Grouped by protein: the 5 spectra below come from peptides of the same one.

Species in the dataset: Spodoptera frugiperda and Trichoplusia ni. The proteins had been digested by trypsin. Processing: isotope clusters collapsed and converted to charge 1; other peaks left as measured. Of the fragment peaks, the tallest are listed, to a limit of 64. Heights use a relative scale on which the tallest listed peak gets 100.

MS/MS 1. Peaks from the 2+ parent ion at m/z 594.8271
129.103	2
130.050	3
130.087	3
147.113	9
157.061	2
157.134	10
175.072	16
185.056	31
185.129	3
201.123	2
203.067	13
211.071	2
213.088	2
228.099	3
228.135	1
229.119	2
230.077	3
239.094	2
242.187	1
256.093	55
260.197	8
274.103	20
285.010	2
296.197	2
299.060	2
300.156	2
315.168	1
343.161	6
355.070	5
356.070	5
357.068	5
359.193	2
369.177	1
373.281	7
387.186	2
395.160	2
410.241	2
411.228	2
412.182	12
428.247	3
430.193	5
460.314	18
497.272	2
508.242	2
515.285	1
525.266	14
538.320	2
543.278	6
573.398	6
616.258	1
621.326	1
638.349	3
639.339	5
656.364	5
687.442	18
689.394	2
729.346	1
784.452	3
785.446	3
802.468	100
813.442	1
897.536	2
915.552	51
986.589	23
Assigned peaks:
147.113	y1
260.197	y2
373.281	y3
460.314	y4
573.398	y5
687.442	y6
802.468	y7
915.552	y8
986.589	y9
203.067	b2
274.103	b3
387.186	b4
616.258	b6
729.346	b7
129.103	y1-18
130.087	y1-17
242.187	y2-18
784.452	y7-18
785.446	y7-17
897.536	y8-18
185.056	b2-18
256.093	b3-18
369.177	b4-18
175.072	a2
359.193	a4
157.134	internal AI-28
185.129	internal AI
201.123	internal IS
228.135	internal NI
229.119	internal ID
230.077	internal DN
300.156	internal AID
315.168	internal NIS
343.161	internal IDN
430.193	internal DNIS
Top candidate: DSAIDNISLIK (confidence 99%)

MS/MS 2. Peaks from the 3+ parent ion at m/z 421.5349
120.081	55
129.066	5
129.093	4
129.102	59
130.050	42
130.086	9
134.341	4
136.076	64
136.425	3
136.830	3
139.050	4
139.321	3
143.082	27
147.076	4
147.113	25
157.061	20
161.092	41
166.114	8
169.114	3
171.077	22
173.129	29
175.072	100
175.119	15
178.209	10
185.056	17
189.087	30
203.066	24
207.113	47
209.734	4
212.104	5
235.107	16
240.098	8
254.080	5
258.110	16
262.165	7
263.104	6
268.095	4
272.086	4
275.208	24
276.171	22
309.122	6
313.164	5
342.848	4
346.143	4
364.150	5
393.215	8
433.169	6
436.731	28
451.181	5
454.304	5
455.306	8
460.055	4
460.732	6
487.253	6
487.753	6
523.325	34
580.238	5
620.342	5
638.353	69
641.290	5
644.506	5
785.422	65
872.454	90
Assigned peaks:
147.113	y1
275.208	y2
523.325	y4
262.165	y4(2+)
638.353	y5
785.422	y6
393.215	y6(2+)
872.454	y7
436.731	y7(2+)
487.253	y8(2+)
203.066	b2
129.102	y1-18
130.086	y1-17
620.342	y5-18
185.056	b2-18
272.086	b3-18
175.072	a2
161.092	internal ST-28
171.077	internal ST-18
189.087	internal ST
207.113	internal SF-28
235.107	internal SF
263.104	internal FD
276.171	internal FK
346.143	internal FDT-18
364.150	internal FDT
451.181	internal TSFD
120.081	imm F
487.753	y8(2+) M+1
Top candidate: DSSTSFDTFKK (confidence 99%)

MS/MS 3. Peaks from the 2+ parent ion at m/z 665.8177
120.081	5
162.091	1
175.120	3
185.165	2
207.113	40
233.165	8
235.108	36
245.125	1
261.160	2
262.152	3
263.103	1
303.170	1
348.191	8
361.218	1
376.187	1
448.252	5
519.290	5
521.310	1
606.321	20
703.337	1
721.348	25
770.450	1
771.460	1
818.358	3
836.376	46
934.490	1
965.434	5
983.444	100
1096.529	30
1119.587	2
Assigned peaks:
175.120	y1
262.152	y2
361.218	y3
448.252	y4
519.290	y5
606.321	y6
721.348	y7
836.376	y8
983.444	y9
1096.529	y10
235.108	b2
348.191	b3
245.125	y2-17
703.337	y7-18
818.358	y8-18
965.434	y9-18
207.113	a2
233.165	internal FI-28
261.160	internal FI
263.103	internal FD
376.187	internal IFD
120.081	imm F
Top candidate: SFIFDDSASVSR (confidence 99%)

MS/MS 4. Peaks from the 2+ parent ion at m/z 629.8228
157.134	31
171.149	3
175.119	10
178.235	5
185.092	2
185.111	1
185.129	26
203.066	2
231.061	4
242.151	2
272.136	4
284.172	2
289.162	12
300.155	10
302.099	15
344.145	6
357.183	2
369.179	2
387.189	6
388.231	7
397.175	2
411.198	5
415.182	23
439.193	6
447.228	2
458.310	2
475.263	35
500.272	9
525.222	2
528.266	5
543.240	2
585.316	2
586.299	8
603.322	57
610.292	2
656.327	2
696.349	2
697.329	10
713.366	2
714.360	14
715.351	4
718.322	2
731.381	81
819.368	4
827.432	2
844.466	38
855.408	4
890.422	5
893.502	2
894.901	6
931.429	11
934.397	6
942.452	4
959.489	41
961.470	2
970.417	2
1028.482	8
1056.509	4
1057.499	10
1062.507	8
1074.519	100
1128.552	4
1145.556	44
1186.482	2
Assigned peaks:
175.119	y1
289.162	y2
388.231	y3
475.263	y4
603.322	y5
731.381	y6
844.466	y7
959.489	y8
1074.519	y9
1145.556	y10
185.129	b2
300.155	b3
415.182	b4
528.266	b5
656.327	b6
272.136	y2-17
585.316	y5-18
586.299	y5-17
713.366	y6-18
714.360	y6-17
827.432	y7-17
1056.509	y9-18
1057.499	y9-17
397.175	b4-18
157.134	a2
387.189	a4
500.272	a5
203.066	internal DD-28
231.061	internal DD
242.151	internal LQ
302.099	internal ADD
344.145	internal DDL
Top candidate: LADDLQQSVNR (confidence 99%)

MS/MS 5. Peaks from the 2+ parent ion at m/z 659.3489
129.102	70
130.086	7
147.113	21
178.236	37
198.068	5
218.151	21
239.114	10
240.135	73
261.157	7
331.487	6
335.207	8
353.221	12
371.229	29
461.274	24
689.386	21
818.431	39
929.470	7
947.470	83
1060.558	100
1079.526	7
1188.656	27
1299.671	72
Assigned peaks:
147.113	y1
218.151	y2
461.274	y5
689.386	y7
818.431	y8
947.470	y9
1060.558	y10
1188.656	y11
371.229	b3
129.102	y1-18
130.086	y1-17
929.470	y9-18
240.135	b2-18
353.221	b3-18
Top candidate: EKLEELDGSVAK (confidence 99%)

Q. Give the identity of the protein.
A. Nucleolar protein dao-5-like (LOC113504951, A0A7E5WR87, Trichoplusia ni).

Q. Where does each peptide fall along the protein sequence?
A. EKLEELDGSVAK (38-49), DSAIDNISLIK (278-288), DSSTSFDTFKK (581-591), SFIFDDSASVSR (862-873), LADDLQQSVNR (895-905).

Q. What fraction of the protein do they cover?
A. The covered part amounts to 57 of 1125 residues (5%).